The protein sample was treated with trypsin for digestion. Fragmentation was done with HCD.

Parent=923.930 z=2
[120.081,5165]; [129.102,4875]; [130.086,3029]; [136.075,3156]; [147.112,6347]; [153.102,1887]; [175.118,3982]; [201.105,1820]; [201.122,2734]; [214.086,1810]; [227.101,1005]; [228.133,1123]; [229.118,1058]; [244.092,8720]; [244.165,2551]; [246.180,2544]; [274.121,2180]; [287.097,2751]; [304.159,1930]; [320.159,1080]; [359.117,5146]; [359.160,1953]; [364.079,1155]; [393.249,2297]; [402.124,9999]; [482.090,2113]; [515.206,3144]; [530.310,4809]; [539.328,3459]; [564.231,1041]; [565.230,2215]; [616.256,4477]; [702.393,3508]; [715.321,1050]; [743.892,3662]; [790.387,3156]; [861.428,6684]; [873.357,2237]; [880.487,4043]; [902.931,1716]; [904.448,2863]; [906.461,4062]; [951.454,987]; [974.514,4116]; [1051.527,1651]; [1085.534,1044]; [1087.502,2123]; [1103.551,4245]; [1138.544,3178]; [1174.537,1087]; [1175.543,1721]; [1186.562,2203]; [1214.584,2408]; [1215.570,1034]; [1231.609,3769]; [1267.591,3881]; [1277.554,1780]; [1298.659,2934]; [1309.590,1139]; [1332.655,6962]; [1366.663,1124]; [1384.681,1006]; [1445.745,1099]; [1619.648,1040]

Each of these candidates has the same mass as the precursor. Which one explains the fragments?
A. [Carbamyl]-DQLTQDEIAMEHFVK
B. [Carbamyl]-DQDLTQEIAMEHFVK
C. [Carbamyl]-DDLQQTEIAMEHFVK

The answer is B, [Carbamyl]-DQDLTQEIAMEHFVK.

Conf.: near certain
Labelled peaks: 402.12 = b3, 244.09 = int. QD, 1332.66 = y11, 861.43 = y7, 147.11 = y1, 120.08 = immonium F, 129.10 = y1-H2O, 530.31 = y4, 616.26 = b5, 1103.55 = y9, 974.51 = y8, 1231.61 = y10, 790.39 = y6, 515.21 = b4, 130.09 = y1-NH3, 287.10 = b2, 201.12 = int. DL-CO, 246.18 = y2, 1214.58 = y10-NH3, 393.25 = y3, 873.36 = b7, 1445.75 = y12, 229.12 = int. DL, 1085.53 = y9-H2O